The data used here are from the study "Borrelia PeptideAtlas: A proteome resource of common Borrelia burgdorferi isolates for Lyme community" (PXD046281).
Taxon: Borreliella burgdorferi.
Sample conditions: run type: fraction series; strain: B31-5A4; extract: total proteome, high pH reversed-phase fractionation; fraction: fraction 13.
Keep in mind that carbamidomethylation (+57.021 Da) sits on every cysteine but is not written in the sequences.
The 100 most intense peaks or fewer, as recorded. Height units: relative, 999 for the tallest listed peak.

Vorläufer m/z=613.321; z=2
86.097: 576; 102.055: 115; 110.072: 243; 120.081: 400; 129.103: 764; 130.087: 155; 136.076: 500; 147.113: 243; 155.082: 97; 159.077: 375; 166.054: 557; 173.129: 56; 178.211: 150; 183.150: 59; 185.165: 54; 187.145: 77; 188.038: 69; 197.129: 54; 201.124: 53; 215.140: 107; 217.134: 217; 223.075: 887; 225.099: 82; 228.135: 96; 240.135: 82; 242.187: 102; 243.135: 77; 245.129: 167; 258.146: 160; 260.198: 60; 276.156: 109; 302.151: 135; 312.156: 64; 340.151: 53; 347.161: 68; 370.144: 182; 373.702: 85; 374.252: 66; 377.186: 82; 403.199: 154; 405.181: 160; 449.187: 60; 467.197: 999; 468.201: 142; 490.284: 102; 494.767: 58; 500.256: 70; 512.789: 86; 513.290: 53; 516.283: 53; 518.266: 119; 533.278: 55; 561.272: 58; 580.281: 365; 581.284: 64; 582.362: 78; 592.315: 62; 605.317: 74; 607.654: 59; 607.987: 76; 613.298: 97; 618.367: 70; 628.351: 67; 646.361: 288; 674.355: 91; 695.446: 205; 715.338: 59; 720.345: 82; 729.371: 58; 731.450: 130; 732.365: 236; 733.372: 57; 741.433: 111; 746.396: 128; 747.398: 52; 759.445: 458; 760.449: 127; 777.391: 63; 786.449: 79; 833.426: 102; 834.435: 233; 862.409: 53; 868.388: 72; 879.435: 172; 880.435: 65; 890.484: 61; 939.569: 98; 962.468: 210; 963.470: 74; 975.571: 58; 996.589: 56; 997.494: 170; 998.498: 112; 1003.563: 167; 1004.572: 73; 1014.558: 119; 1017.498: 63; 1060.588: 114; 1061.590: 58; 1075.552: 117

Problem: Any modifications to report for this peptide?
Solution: Yes. Reportable: oxidation on M4 and oxidation on M11.

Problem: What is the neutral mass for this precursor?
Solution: 1224.627 Da, obtained as 2 × (m/z − 1.00728).

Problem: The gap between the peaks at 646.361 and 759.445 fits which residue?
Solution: Measured gap 113.084 versus residue mass 113.084: a match to leucine or isoleucine (L/I).

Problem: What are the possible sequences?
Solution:
1) LKTM(+15.99)GVLPFGM(+15.99) (99%)

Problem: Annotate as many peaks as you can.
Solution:
86.097	immonium L/I
102.055	y1-CH4SO
120.081	immonium F
159.077	y2-CH4SO
166.054	y1
223.075	y2
242.187	b2
302.151	int. PFG
370.144	y3
377.186	int. KTM(+15.99)
403.199	y4-CH4SO
405.181	int. TM(+15.99)GV
449.187	y4-H2O
467.197	y4
468.201	y4 M+1
516.283	y5-CH4SO
580.281	y5
581.284	y5 M+1
582.362	b6-CH4SO
618.367	a6
628.351	b6-H2O
646.361	b6
695.446	b7-CH4SO
731.450	a7
741.433	b7-H2O
759.445	b7
760.449	b7 M+1
939.569	b9-CH4SO
975.571	a9
996.589	b10-CH4SO
1003.563	b9
1004.572	b9 M+1
1060.588	b10
1061.590	b10 M+1